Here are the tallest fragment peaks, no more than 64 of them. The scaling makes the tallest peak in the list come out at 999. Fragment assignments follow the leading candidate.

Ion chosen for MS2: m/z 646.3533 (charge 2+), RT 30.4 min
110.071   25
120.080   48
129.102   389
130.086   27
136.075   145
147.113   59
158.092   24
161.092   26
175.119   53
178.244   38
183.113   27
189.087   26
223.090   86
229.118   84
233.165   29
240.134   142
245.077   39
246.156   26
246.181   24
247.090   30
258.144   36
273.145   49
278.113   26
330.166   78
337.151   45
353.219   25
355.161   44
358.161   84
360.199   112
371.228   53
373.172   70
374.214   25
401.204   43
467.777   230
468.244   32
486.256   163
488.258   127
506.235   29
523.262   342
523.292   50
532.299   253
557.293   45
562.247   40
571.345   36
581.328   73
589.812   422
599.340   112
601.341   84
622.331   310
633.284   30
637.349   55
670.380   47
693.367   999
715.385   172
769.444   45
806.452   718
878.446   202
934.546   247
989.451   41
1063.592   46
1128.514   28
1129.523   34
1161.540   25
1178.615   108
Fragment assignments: Y immonium 136.08; y1-NH3 158.09; y1 175.12; b2 229.12; int EK-H2O 240.13; int N(+0.98)E 245.08; y2 246.16; int EK 258.14; int YGG 278.11; a3 330.17; int EKL-H2O 353.22; int N(+0.98)EK-H2O 355.16; b3 358.16; y4 360.20; int EKL 371.23; int N(+0.98)EK 373.17; y9++ 467.78; b4-H2O 468.24; b4 486.26; y5-NH3 506.24; y5 523.26; y10-H2O++ 523.29; y10++ 532.30; a5 571.35; b5-H2O 581.33; y11++ 589.81; b5 599.34; y6 622.33; p-H2O++ 637.35; b6 670.38; y7 693.37; b7 769.44; y8 806.45; y9 934.55; y10 1063.59; y11 1178.62
Peptide: IN(+0.98)EKLAVYGGAR, 0.99
Mods: deamidation on N2; Monoisotopic mass: 1290.6932 Da; Precursor error: -0.9 ppm; Bonds covered: 10 of 11; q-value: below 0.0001; Neutral mass: 1290.692 Da

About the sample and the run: This one is from Prevotella intermedia ATCC 25611 = DSM 20706. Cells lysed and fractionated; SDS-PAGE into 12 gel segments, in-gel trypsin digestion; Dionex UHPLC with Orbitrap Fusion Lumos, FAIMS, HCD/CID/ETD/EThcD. The sample: strain: ATCC 25611. Digestion was done with trypsin. Spectra from Orbitrap Fusion Lumos.